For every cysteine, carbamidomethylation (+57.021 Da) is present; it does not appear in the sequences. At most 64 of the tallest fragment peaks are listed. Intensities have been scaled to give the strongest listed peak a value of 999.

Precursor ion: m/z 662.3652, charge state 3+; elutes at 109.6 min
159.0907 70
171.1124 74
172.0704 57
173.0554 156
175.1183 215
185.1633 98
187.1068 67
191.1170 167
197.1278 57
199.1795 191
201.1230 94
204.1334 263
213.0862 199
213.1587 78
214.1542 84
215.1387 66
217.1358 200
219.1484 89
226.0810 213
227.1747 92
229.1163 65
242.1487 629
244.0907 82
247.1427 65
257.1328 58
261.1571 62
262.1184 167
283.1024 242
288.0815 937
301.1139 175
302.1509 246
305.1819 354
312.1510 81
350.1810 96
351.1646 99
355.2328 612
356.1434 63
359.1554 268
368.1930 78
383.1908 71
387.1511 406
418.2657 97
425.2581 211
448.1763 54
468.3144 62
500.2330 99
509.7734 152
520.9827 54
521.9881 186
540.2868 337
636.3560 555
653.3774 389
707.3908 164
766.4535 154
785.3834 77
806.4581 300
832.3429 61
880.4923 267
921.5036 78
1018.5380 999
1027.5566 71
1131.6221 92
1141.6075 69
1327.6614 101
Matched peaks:
- y10+, 1018.5380
- b3+, 288.0815
- int(IIQ), 355.2328
- y6+, 636.3560
- b4+, 387.1511
- y8+, 806.4581
- a4+, 359.1554
- y1+, 175.1183
- y7+, 707.3908
- b2+, 173.0554
- y10++, 509.7734
- b5+, 500.2330
- y11+, 1131.6221
- int(PDVA), 383.1908
- int(IIQL), 468.3144
Possible identities: {"DGDVIIQLLPDVAPGHVAR": "firm, 99%"}
Mods: none | Molecular formula: C88H145N25O27 | Monoisotopic mass: 1984.0742 Da | Neutral mass: 1984.074 Da | Residues whose order the peaks leave open: D1-G2, I6-L8, P10-D11, P14-A18

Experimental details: Protein digestion was performed with trypsin. The peptides were measured on Q Exactive.